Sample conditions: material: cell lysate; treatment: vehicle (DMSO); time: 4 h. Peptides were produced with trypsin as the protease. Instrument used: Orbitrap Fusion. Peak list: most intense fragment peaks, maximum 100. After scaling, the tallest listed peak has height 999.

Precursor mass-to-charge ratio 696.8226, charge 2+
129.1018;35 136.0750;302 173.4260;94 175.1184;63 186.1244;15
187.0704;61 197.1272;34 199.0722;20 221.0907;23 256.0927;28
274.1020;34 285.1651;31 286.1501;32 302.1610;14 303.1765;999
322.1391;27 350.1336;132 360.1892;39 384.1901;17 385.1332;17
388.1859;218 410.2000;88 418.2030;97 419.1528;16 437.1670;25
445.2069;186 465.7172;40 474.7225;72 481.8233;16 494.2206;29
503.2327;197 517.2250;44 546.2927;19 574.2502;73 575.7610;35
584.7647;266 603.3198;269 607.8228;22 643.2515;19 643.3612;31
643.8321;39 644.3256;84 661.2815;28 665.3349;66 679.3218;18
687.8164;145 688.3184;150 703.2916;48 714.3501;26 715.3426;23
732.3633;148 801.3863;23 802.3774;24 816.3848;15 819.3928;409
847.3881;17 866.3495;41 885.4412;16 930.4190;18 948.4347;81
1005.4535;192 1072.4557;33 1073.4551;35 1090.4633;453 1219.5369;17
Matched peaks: y1+ (175.12), y2+ (303.18), y3+ (418.20), y4+ (546.29), y5+ (603.32), y6+ (732.36), y7+ (819.39), y7++ (410.20), y8+ (948.43), y8++ (474.72), y9+ (1005.45), y9++ (503.23), y10++ (584.76), b3+ (388.19), b4+ (445.21), b5+ (574.25), b6+ (661.28), b10+ (1090.46), y2-H2O+ (285.17), y2-NH3+ (286.15), y6-H2O+ (714.35), y7-H2O+ (801.39), y8-H2O+ (930.42), y8-H2O++ (465.72), y10-H2O++ (575.76), b10-H2O+ (1072.46), a2+ (197.13), a3+ (360.19), precursor-H2O++ (687.82), GK internal (186.12), GE internal (187.07), YG internal (221.09), GES-H2O internal (256.09), GES internal (274.10), YGE internal (350.13), YGES internal (437.17), immonium Y (136.08), precursor-H2O++ isotope (688.32), b10-H2O+ isotope (1073.46)
Leading candidate: (pyro)-QLYGESEGKDQR
Confidence: confident, 99%
Modified residues: cyclisation to pyroglutamate on the N-terminus | Calculated mass: 1391.6317 Da | Cleavages seen: 10 of 11 | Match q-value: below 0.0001 | Neutral mass: 1391.631 Da | Order not fixed by the main ion series: Q1-L2